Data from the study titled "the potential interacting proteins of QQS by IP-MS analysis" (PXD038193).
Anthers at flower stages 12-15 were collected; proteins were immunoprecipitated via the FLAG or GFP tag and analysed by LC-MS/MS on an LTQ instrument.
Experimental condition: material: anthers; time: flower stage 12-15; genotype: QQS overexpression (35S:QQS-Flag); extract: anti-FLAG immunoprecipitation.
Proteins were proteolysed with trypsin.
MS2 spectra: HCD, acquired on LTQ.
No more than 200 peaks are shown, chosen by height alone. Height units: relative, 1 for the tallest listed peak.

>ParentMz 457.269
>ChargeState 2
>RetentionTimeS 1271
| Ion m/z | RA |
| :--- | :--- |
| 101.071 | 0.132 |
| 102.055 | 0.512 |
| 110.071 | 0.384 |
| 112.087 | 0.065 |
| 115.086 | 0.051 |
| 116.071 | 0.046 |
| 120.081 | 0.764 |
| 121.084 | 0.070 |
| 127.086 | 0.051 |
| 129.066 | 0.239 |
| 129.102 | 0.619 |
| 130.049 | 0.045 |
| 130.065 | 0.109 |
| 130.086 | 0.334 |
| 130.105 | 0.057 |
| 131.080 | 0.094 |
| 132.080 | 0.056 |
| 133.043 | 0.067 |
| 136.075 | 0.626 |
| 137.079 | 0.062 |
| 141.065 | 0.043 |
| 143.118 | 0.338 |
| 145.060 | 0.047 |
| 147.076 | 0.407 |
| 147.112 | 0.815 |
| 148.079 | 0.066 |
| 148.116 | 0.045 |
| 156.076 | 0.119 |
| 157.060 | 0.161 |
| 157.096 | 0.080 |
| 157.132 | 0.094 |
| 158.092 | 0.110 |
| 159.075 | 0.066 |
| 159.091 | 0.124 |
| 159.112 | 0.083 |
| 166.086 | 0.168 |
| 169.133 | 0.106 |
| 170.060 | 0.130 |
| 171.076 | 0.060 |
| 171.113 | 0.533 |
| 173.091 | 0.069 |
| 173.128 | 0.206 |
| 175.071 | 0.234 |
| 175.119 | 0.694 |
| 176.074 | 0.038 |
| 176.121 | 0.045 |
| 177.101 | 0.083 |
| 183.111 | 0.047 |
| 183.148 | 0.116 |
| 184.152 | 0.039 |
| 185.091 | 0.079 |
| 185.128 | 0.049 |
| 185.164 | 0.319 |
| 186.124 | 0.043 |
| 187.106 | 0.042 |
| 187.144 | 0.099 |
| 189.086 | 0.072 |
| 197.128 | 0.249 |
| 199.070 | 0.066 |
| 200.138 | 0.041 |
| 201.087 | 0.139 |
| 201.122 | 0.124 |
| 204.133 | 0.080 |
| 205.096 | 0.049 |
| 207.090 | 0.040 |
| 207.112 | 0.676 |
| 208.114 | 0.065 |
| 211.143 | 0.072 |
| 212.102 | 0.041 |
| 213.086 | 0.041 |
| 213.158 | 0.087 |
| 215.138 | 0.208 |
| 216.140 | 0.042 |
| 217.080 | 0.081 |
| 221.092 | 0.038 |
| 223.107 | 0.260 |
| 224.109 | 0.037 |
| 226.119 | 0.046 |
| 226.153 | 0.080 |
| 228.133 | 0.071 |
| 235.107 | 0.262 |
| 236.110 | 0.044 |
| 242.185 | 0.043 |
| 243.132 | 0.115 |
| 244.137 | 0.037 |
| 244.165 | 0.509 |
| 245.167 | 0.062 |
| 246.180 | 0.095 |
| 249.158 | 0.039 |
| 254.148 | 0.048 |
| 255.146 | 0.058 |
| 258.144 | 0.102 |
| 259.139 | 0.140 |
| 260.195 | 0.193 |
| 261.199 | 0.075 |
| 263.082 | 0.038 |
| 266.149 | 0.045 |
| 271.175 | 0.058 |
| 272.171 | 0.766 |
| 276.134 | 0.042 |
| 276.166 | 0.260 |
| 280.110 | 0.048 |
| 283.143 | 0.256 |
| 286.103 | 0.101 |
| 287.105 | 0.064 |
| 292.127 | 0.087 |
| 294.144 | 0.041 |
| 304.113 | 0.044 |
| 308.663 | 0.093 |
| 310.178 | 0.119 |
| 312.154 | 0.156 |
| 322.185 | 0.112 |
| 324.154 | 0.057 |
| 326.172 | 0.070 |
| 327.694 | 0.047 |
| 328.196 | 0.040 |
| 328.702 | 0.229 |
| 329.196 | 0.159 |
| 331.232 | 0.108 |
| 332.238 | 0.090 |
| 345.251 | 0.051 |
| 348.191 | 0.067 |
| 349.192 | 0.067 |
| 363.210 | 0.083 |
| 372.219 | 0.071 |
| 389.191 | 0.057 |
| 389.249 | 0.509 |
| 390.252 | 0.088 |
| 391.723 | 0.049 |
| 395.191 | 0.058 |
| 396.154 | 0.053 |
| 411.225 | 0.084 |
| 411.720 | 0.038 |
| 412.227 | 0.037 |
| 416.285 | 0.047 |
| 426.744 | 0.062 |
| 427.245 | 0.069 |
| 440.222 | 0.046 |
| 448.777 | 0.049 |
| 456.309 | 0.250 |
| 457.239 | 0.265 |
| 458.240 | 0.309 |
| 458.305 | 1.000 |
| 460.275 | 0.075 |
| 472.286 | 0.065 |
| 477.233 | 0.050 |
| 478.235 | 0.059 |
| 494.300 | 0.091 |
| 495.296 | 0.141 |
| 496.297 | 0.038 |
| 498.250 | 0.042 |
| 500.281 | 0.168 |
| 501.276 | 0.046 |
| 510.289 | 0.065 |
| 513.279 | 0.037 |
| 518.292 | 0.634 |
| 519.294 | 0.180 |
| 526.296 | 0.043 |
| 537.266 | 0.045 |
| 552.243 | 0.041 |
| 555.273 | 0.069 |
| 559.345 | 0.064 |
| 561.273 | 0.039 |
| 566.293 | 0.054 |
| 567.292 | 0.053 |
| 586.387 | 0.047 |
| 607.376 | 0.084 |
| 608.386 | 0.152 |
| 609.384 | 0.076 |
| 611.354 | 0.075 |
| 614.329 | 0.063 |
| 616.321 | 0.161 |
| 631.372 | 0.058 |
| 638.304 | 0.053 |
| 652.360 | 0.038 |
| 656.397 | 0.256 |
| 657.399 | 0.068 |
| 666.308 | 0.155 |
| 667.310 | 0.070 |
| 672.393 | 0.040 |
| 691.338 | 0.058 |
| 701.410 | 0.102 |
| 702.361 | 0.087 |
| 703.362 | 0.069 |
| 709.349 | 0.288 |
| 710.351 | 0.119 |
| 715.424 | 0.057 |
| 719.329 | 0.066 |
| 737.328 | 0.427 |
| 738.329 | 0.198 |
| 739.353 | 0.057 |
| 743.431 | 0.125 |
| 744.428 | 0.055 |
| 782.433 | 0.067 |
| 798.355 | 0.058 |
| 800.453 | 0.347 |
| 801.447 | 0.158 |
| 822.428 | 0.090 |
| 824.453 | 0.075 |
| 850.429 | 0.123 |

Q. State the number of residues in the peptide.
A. Residues: 9.

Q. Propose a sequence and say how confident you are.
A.
  IGSPVDVVK: 99%

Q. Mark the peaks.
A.
y1 147.11
y1-H2O 129.10
b2 171.11
y8 800.45
a2 143.12
y1-NH3 130.09
y6 656.40
y6++ 328.70
y7 743.43
b3 258.14
y2 246.18
y7-H2O++ 363.21
y4 460.28
y7++ 372.22
y6 isotope 657.40
y8-H2O 782.43
y5 559.35
y7 isotope 744.43
y3 345.25
y8-H2O++ 391.72
y1 isotope 148.12

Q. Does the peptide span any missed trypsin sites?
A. No, none.

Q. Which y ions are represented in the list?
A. y1, y2, y3, y4, y5, y6, y7 and y8.

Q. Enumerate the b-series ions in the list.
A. b2 and b3.